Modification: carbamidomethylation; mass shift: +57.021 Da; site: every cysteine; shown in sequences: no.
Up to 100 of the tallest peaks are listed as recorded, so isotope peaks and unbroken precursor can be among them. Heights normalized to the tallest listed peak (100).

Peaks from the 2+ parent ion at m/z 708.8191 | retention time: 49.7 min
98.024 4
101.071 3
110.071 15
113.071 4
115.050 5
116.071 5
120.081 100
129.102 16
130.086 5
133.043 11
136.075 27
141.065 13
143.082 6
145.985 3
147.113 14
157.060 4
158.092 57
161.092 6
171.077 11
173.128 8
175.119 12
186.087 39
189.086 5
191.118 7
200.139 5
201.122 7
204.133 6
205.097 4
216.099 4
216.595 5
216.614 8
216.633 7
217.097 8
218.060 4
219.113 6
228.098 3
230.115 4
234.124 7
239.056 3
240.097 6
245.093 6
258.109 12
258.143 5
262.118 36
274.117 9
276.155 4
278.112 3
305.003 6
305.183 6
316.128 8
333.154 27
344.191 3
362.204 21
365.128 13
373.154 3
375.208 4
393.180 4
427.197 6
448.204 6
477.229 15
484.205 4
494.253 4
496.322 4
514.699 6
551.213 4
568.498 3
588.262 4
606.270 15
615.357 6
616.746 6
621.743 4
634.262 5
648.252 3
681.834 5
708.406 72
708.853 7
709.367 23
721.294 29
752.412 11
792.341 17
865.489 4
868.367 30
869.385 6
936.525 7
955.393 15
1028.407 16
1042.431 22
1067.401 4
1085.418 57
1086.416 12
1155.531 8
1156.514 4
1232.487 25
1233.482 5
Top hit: FNLSYASGEGDEK (prob. 99%)
Modified residues: none; Formula: C61H89N15O24; Explained intensity: 30%; Bonds covered: 9 of 12; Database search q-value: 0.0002
Assigned peaks: 120.081 (imm. F) | 129.102 (y1-H2O) | 130.086 (y1-NH3) | 136.075 (imm. Y) | 147.113 (y1) | 216.099 (internal ASG) | 234.124 (a2) | 245.093 (b2-NH3) | 258.143 (y2-H2O) | 262.118 (b2) | 276.155 (y2) | 375.208 (b3) | 448.204 (y4) | 634.262 (y6) | 721.294 (y7) | 792.341 (y8) | 955.393 (y9) | 1042.431 (y10) | 1155.531 (y11)

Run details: Protease for the digest: trypsin. Acquired on Q Exactive HF-X with HCD.